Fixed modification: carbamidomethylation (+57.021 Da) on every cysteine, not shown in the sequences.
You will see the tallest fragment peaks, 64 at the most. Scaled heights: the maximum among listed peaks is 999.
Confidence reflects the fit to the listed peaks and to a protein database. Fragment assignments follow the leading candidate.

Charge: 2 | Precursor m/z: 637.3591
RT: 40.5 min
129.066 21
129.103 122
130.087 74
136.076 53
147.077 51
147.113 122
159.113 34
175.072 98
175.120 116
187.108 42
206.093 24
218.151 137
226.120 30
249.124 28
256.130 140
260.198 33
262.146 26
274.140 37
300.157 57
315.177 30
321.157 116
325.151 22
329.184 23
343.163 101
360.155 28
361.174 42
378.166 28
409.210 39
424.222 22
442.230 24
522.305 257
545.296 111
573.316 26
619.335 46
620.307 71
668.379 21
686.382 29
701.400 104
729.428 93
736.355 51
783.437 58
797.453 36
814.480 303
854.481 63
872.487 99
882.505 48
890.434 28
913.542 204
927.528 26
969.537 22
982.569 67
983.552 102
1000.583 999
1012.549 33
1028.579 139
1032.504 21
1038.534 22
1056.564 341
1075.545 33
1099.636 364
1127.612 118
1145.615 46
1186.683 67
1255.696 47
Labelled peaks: y1-H2O at 129.10, y1-NH3 at 130.09, a2 at 147.08, y1 at 147.11, int. SV-CO at 159.11, b2 at 175.07, int. SV at 187.11, y2 at 218.15, b3-H2O at 256.13, b3 at 274.14, y3-H2O at 329.18, b4-H2O at 343.16, b4 at 361.17, b5-H2O at 442.23, y5 at 545.30, y6 at 701.40, b7 at 729.43, y7-NH3 at 797.45, y7 at 814.48, y8 at 913.54, b9 at 927.53, y9-H2O at 982.57, y9-NH3 at 983.55, y9 at 1000.58, a10 at 1028.58, b10 at 1056.56, b11 at 1127.61, y11 at 1186.68
Leading candidate: SSVSVLRPTEAK
Certainty: 99%
PTMs: none
Precursor mass error: -0.1 ppm
Explained intensity: 65%
Cleavages seen: 10 of 11
Protein match: Tripeptidyl-peptidase 2 (g.19477, A0A1B6G0J5)
Protein positions: 804-815
Precursor neutral mass: 1272.704 Da

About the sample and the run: Experimental condition: organism: Cuerna striata; material: spermatostyles (pooled from several males); extract: SDS-PAGE gel slice, in-gel tryptic digest; fraction: gel slice 2. The digesting enzyme was trypsin. Data were collected on Orbitrap Fusion Lumos.